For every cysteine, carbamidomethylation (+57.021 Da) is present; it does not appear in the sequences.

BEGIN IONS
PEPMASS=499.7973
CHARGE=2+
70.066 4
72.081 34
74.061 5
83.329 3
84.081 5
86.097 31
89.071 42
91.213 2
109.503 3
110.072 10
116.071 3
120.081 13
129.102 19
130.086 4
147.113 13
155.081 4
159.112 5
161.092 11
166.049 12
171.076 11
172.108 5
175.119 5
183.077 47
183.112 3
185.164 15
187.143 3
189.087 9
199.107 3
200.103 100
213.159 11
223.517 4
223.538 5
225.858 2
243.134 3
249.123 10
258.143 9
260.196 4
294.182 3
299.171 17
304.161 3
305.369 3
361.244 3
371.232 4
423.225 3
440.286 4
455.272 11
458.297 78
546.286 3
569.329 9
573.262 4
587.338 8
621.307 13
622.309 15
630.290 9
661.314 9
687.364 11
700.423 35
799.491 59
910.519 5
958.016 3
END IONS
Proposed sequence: AQVLEPTLK [0.99]
Modified residues: none
Precursor error: -0.7 ppm
Matched intensity: 68%
Bonds covered: 7 of 8
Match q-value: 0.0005
Neutral mass: 997.580 Da
Order taken from the database: A1-Q2
Fragment matches: b2 200.103, y4 458.297, y7 799.491, b2-17 183.077, y6 700.423, Imm-V 72.081, Imm-L/I 86.097, y1-18 129.102, b3 299.171, internal-VL-28 185.164, y1 147.113, y8-18(2+) 455.272, internal-VL 213.159, y5-18 569.329, y5 587.338, Imm-T 74.061, Imm-K-17 84.081, y8-17 910.519, a2 172.108, y4-18 440.286, y1-17 130.086, y2 260.196, Imm-P 70.066, internal-PT 199.107, y3 361.244, internal-LE 243.134

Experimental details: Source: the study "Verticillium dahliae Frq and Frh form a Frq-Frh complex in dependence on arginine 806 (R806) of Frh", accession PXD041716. The sample was taken from Verticillium dahliae JR2. Recorded for this sample: strain: JR2; material: mycelium; medium: simulated xylem medium; time: 2 days; extract: GFP pull-down eluate. The proteins had been digested by trypsin. Measured on Q Exactive HF. Multiply charged fragments may be listed at their singly charged m/z, since the data were charge-deconvoluted.